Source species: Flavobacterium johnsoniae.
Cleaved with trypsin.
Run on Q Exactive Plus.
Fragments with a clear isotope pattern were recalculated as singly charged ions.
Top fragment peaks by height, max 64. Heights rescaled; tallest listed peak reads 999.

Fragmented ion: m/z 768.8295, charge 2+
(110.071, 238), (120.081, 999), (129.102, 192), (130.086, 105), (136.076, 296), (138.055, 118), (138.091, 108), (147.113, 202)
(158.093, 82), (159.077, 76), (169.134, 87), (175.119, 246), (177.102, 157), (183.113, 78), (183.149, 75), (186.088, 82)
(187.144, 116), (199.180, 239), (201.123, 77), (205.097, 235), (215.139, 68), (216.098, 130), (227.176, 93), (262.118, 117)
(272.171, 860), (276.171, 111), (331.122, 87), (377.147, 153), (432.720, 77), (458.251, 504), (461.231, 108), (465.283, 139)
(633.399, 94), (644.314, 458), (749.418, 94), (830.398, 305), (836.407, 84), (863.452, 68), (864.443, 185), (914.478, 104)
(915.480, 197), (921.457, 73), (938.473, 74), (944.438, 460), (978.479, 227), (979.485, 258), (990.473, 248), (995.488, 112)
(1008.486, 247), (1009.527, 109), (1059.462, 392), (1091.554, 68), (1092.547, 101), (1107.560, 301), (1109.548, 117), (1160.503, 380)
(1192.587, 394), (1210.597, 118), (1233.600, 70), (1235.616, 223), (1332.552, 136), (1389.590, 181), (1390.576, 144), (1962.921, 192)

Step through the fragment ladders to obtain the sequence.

Precursor at m/z 768.8295 and 2+, hence neutral mass 1535.644 Da.

y ladder, starting at 19.018 for water plus a proton, read from the C-terminus:
y1 175.119: +156.101 = R
y2 272.171: +97.052 = P
y3 458.251: +186.080 = W
y4 644.314: +186.063 = E(+57.02)
y5 830.398: +186.084 = W
y6 944.438: +114.040 = N
y7 1059.462: +115.024 = D
y8 1160.503: +101.041 = T
y10 1332.552: +172.049 = a gap, perhaps D + G
y11 1389.590: +57.038 = G
Delta mass, final y ion to intact peptide (MH+): 147.06 = F

The b ions, taken from the N-terminus, build up from a proton (1.007):
b2 205.097: +204.090 = a gap, perhaps F + G
b3 262.118: +57.021 = G
b4 377.147: +115.029 = D

matched_peptide = FGGDTDNWE(+57.02)WPR; calculated_mass = 1535.643 Da.

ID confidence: fairly confident
Interpreted peaks: 120.081 = F immonium | 158.093 = y1-NH3 | 175.119 = y1 | 177.102 = a2 | 205.097 = b2 | 262.118 = b3 | 272.171 = y2 | 331.122 = internal-TDN | 377.147 = b4 | 458.251 = y3 | 644.314 = y4 | 830.398 = y5 | 944.438 = y6 | 1059.462 = y7 | 1160.503 = y8 | 1332.552 = y10 | 1389.590 = y11